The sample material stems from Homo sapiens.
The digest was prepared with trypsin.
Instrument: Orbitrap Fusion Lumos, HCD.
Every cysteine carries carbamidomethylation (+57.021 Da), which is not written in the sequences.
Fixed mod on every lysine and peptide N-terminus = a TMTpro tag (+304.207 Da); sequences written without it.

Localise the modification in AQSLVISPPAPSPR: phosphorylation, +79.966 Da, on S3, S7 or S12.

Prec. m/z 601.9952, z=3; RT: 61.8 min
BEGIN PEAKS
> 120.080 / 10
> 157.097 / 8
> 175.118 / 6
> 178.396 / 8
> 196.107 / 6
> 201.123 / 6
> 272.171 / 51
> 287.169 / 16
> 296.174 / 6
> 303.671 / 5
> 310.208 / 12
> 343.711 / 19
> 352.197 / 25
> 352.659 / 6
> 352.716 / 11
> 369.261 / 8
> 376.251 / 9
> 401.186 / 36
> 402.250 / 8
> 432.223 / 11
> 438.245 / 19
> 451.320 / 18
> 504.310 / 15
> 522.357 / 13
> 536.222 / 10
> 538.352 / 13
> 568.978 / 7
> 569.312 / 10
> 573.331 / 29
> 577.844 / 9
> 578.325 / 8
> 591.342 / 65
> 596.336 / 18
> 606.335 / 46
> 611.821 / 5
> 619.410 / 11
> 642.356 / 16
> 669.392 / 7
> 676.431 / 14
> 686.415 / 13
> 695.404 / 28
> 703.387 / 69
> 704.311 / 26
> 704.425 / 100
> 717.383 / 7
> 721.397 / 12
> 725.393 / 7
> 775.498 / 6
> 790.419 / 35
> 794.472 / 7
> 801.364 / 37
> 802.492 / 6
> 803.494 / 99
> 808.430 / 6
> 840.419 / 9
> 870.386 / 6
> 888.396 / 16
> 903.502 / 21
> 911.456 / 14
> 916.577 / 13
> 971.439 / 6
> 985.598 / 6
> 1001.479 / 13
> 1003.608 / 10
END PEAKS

S12, not S7, is consistent with y7²⁺ at 401.186, y6 at 704.311 and y7 at 801.364. For b3 at 591.342, b4 at 704.425 and b5 at 803.494, S12 gives a match and placement on S3 gives none. S12 bears the modification, and the peptide is AQSLVISPPAPS(ph)PR.

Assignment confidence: 99%
Peaks accounted for: 704.425 [b4] | 803.494 [b5] | 703.387 [y7-H3PO4] | 591.342 [b3] | 272.171 [y2] | 606.335 [y6-H3PO4] | 801.364 [y7] | 401.186 [y7²⁺] | 790.419 [y8-H3PO4] | 573.331 [b3-H2O] | 704.311 [y6] | 352.197 [y7-H3PO4²⁺] | 903.502 [y9-H3PO4] | 438.245 [y4-H3PO4] | 888.396 [y8] | 504.310 [b2] | 676.431 [a4] | 1001.479 [y9] | 916.577 [b6] | 686.415 [b4-H2O] | 536.222 [y4] | 1003.608 [b7] | 376.251 [b1] | 201.123 [SL internal] | 985.598 [b7-H2O] | 175.118 [y1] | 352.659 [y6²⁺] | 775.498 [a5] | 870.386 [y8-H2O] | 303.671 [y6-H3PO4²⁺]